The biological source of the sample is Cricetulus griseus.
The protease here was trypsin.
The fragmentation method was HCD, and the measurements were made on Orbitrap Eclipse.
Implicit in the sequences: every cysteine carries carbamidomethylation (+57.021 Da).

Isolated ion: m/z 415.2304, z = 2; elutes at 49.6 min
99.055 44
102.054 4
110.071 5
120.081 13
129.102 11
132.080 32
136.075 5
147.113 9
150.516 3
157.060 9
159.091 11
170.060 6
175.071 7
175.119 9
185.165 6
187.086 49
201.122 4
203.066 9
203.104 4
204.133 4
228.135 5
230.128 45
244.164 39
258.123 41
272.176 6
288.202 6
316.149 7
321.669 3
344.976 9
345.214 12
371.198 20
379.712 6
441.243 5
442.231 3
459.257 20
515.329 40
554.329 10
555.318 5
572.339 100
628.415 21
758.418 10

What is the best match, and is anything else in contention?
AWINTPK (confidence 0.99)

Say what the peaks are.
572.339 -> y5; 230.128 -> y4^2+; 258.123 -> b2; 244.164 -> y2; 371.198 -> y6-17^2+; 459.257 -> y4; 345.214 -> y3; 159.091 -> immonium W; 129.102 -> y1-18; 554.329 -> y5-18; 758.418 -> y6; 147.113 -> y1; 379.712 -> y6^2+; 555.318 -> y5-17; 228.135 -> IN internal; 441.243 -> y4-18; 442.231 -> y4-17

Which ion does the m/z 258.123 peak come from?
The peak at m/z 258.123 is assigned to b2, which represents the first 2 residues (AW), charge 1+.